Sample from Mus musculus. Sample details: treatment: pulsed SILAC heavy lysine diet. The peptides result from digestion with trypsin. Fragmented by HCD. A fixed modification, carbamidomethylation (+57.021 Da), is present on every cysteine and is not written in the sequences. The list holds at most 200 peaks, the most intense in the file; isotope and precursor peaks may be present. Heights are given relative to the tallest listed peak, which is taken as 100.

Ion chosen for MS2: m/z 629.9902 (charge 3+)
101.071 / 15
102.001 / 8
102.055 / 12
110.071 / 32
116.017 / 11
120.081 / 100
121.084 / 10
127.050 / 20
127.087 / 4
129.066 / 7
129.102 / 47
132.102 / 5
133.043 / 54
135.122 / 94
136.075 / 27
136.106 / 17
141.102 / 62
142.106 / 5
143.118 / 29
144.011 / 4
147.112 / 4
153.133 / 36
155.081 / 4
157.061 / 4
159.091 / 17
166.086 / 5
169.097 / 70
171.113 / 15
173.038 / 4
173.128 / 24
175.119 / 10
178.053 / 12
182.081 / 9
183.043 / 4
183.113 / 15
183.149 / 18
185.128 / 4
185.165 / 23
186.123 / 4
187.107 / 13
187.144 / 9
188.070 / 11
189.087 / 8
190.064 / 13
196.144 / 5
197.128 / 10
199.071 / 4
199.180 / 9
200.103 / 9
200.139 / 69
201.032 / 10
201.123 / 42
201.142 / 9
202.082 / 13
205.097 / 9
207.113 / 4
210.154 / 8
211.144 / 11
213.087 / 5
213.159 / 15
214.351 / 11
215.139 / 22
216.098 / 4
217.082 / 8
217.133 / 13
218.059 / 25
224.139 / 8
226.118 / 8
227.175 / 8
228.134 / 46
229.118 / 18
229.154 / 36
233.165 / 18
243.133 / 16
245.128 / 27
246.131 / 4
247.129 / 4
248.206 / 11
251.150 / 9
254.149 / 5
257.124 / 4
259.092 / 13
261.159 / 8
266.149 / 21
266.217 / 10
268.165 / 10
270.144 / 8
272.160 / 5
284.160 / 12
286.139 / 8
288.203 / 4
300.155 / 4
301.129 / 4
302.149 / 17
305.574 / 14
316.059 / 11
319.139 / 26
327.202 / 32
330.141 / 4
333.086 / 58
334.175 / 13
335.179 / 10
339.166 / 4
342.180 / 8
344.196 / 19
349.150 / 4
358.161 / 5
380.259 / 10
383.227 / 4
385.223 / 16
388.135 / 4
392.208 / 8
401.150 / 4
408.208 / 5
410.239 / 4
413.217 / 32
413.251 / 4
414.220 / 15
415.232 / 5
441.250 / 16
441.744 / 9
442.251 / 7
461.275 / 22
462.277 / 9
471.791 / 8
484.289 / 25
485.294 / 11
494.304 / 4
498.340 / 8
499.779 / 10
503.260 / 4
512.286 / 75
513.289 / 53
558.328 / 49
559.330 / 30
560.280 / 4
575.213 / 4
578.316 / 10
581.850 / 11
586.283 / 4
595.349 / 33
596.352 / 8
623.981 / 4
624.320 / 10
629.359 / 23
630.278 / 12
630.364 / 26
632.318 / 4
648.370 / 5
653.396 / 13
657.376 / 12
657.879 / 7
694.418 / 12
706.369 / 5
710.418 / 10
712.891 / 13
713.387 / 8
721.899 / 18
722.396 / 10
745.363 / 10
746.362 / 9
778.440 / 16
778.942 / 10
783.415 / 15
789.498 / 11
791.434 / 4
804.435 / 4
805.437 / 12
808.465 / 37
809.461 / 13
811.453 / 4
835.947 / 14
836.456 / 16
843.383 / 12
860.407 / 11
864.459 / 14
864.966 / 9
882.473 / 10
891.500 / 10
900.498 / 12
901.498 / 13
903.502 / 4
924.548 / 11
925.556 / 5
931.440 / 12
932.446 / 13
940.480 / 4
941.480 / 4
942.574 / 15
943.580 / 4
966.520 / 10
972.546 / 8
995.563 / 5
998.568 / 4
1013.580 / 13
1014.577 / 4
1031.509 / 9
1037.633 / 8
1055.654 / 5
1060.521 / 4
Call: CGDLEEELK(+6.02)NVTNNLK(+6.02)
ID confidence: 0.99
Modifications: a heavy SILAC label on K9 and a heavy SILAC label on K16
Formula: C65[13C]12H130N22O30S
Calculated monoisotopic mass: 1886.9447 Da
Mass error: +2.2 ppm
Matched intensity: 23%
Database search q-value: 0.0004
Protein: Tropomyosin alpha-4 chain (Tpm4, Q6IRU2)
Position in protein: 154-169
Residues whose order the peaks leave open: none
Matched peaks:
mz,ion
135.122,y1-H2O
333.086,b3
133.043,a1
808.465,y7
153.133,y1
595.349,y5
218.059,b2
721.899,y12²⁺
136.106,y1-NH3
778.440,y13²⁺
836.456,y14²⁺ iso1
942.574,y8
864.459,y15²⁺
835.947,y14²⁺
190.064,a2
712.891,y12-H2O²⁺
809.461,y7 iso1
694.418,y6
657.376,y11²⁺
102.055,imm(E)
248.206,y2-H2O
380.259,y3
722.396,y12²⁺ iso1
266.217,y2
778.942,y13²⁺ iso1
864.966,y15²⁺ iso1
713.387,y12-H2O²⁺ iso1
596.352,y5 iso1
286.139,int. GDL
471.791,y8²⁺
657.879,y11²⁺ iso1
358.161,int. DLE
1055.654,y9
648.370,y11-H2O²⁺
494.304,y4
943.580,y8 iso1
791.434,y7-NH3
575.213,b5
623.981,p-H2O³⁺
388.135,int. EEE
330.141,int. TNN